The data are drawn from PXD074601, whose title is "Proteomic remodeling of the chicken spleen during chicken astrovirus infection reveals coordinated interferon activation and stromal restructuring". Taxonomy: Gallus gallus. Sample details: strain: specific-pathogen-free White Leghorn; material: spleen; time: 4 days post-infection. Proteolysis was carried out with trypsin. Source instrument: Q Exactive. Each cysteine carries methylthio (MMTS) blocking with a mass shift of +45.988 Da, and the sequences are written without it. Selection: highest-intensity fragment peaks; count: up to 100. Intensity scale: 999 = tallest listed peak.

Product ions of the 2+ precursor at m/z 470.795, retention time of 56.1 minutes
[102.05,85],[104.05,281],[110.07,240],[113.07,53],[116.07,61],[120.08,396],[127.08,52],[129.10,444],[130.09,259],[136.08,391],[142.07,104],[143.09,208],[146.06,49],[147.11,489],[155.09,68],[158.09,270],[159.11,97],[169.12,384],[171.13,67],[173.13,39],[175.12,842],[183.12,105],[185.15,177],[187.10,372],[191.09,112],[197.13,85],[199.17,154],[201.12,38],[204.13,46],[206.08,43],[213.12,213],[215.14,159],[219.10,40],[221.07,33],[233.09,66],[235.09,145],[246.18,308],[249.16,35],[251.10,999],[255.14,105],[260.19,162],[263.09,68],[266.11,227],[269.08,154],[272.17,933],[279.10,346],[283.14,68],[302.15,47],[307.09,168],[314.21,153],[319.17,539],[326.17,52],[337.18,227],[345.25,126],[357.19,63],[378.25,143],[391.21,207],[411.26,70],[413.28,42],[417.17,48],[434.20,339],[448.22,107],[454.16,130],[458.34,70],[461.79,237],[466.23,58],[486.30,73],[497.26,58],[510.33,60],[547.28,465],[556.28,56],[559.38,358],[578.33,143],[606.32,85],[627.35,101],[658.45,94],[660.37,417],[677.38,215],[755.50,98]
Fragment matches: 147.11 = y1 +K, 246.18 = y2 +V, 345.25 = y3 +V, 458.34 = y4 +I, 559.38 = y5 +T, 658.45 = y6 +V, 755.50 = y7 +P, 378.25 = y7++, 283.14 = b3 +QGP, 130.09 = y1-NH3, 266.11 = b3-NH3, 466.23 = b5-NH3, 578.33 = b6-H2O, 158.09 = a2, 461.79 = parent-H2O++
Best hit: QGPVTIVVK (99%)
Modified residues: none | Molecular formula: C43H77N11O12 | Theoretical neutral mass: 939.5753 Da | Explained intensity: 19% | Backbone bonds with an ion: 7 of 8 | Precursor neutral mass: 939.575 Da | Order taken from the database: Q1-G2